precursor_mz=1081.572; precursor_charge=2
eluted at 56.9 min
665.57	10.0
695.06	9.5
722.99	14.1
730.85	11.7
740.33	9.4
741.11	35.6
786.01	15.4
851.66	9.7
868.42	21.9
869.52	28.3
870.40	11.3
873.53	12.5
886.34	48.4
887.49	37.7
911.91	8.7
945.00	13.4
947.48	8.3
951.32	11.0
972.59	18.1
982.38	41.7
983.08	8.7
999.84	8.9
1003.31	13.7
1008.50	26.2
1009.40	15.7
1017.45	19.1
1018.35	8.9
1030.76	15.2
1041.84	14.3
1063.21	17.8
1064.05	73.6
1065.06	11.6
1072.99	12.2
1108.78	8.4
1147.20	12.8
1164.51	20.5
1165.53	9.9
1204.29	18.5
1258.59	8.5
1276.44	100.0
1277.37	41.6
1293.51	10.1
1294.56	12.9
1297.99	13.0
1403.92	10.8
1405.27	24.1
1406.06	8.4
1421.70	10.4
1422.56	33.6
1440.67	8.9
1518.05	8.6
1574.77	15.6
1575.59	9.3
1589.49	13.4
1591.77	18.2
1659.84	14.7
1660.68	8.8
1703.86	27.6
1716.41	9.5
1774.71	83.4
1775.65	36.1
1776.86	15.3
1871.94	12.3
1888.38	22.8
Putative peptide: AQGWQGLKEYDQALADLKK
Assignment confidence: 99%
Monoisotopic mass: 2161.1168 Da | Backbone bonds with an ion: 8 of 18 | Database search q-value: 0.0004 | Source protein: Peptidyl-prolyl cis-trans isomerase D (PPID, Q08752) | Protein positions: 314-332 | Protein's organism: Homo sapiens | Measured neutral mass: 2161.129 Da | Order not fixed by the main ion series: A1-Q2, G3-Q5, G6-L7, Y10-D11, Q12-A15, L17-K19
Peak identities:
* 740.33 = y7-H2O+
* 741.11 = b7+
* 868.42 = y8-H2O+
* 869.52 = b8+ or y8-NH3+
* 886.34 = y8+
* 982.38 = y17++
* 1164.51 = y10+
* 1165.53 = y10+ isotope
* 1258.59 = b11-H2O+
* 1276.44 = b11+
* 1277.37 = b11+ isotope
* 1293.51 = y11+
* 1421.70 = y12+
* 1574.77 = y14-NH3+
* 1575.59 = y14-NH3+ isotope
* 1591.77 = y14+
* 1659.84 = b15+
* 1660.68 = b15+ isotope
* 1774.71 = b16+
* 1775.65 = b16+ isotope

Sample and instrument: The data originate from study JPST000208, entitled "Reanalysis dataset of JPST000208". Source organism: Homo sapiens. The sample: material: cultured cells; health: colorectal cancer; mixed cell lines: SW480 (non-metastatic) and SW620 (metastatic). The proteins had been digested by trypsin. The instrument in this experiment was LTQ Orbitrap Velos. Fragment masses are of low resolution, good to about 0.5 m/z.